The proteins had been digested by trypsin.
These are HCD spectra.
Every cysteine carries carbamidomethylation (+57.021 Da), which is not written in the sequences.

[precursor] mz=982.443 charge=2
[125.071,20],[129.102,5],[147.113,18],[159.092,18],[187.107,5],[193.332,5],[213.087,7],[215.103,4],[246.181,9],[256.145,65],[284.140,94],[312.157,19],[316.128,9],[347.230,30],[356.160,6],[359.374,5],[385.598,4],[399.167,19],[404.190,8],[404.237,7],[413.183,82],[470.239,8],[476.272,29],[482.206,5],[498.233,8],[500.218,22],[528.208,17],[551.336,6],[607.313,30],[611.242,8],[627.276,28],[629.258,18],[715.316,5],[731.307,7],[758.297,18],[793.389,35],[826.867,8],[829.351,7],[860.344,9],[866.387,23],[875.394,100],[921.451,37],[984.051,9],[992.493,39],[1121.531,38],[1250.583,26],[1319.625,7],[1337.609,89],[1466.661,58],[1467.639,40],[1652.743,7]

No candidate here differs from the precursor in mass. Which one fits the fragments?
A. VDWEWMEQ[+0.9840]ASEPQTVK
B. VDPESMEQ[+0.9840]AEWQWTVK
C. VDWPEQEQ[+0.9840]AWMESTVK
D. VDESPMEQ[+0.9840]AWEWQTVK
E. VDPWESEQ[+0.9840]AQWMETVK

E fits best.

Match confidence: very high, 99%
Matched peaks:
| m/z | ion |
|---|---|
| 875.39 | y14 2+ |
| 284.14 | int. PW |
| 1337.61 | y11 |
| 413.18 | int. PWE |
| 256.15 | int. PW-CO |
| 1466.66 | y12 |
| 992.49 | y8 |
| 1121.53 | y9 |
| 921.45 | y7 |
| 793.39 | y6 |
| 347.23 | y3 |
| 607.31 | y5 |
| 476.27 | y4 |
| 627.28 | b5 |
| 1250.58 | y10 |
| 866.39 | y14-H2O 2+ |
| 500.22 | int. PWES |
| 399.17 | int. DPW |
| 312.16 | b3 |
| 147.11 | y1 |
| 758.30 | int. PWESEQ[+0.9840] |
| 629.26 | int. PWESE |
| 159.09 | imm(W) |
| 528.21 | int. DPWE |
| 246.18 | y2 |
| 316.13 | int. WE |
| 470.24 | a4 |
| 826.87 | y13 2+ |
| 498.23 | b4 |
| 1652.74 | y13 |
| 213.09 | int. DP |
| 129.10 | y1-H2O |
| 187.11 | a2 |
| 215.10 | b2 |